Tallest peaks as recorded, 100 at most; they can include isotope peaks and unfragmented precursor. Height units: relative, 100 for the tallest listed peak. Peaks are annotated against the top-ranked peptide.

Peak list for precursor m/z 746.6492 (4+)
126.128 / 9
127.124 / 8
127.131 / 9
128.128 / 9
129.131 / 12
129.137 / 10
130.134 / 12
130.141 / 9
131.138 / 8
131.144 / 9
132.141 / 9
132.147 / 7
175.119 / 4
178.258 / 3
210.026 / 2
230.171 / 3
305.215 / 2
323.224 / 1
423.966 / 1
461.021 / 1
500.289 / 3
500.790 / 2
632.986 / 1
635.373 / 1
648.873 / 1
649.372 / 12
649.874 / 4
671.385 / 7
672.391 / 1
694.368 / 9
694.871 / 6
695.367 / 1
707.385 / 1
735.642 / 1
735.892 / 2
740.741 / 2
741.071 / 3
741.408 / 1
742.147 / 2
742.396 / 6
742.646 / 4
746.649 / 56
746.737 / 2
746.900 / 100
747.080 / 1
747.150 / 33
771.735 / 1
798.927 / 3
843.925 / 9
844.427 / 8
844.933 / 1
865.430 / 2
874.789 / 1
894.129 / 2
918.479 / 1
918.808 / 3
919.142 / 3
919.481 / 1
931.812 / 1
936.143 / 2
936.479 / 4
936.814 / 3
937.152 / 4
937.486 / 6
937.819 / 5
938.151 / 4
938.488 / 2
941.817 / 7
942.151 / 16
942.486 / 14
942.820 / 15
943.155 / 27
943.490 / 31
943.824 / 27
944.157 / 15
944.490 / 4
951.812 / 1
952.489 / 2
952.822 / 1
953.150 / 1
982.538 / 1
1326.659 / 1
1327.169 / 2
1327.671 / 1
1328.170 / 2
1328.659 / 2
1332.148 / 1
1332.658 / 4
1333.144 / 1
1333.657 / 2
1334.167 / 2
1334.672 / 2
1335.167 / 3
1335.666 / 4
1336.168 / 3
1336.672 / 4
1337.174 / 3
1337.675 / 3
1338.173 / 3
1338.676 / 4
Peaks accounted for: tag reporter at 126.128 | tag reporter at 127.124 | tag reporter at 127.131 | tag reporter at 128.128 | tag reporter at 129.131 | tag reporter at 129.137 | tag reporter at 130.134 | tag reporter at 130.141 | tag reporter at 131.138 | tag reporter at 131.144 | tag reporter at 132.141 | tag reporter at 132.147 | y(1) at 175.119 | intact tag at 305.215 | y(9)^2 at 500.289 | y(9)^2+i at 500.790 | b(9)^2 at 649.372 | b(9)^2+i at 649.874 | y(6) at 671.385 | y(6)+i at 672.391 | y(13)^2 at 694.368 | y(13)^2+i at 694.871 | y(13)^2+2i at 695.367 | precursor-H2O^4 at 742.147 | precursor-NH3^4 at 742.396 | precursor-NH3^4+i at 742.646 | precursor^4 at 746.649 | precursor^4+i at 746.900 | precursor^4+2i at 747.150 | b(19)^3 at 771.735 | b(12)^2 at 798.927 | y(16)^2 at 843.925 | y(16)^2+i at 844.427 | y(16)^2+2i at 844.933 | b(8) at 865.430 | y(24)^3 at 874.789 | y(9)-NH3 at 982.538
Peptide matches:
1. (tmtpro)-GSSGGSGAK(tmtpro)PSDTASEATRPATLNR: very high
Monoisotopic mass: 2982.5616 Da
Precursor error: +2.0 ppm
Matched intensity: 59%
Cleavages seen: 7 of 24
Organism: Mus musculus
Precursor neutral mass: 2982.568 Da

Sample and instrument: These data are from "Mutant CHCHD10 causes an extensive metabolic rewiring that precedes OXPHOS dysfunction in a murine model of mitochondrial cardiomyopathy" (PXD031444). Organism: Mus musculus. Experimental condition: material: heart. The protease here was trypsin. Recorded with HCD fragmentation (instrument: Orbitrap Fusion Lumos).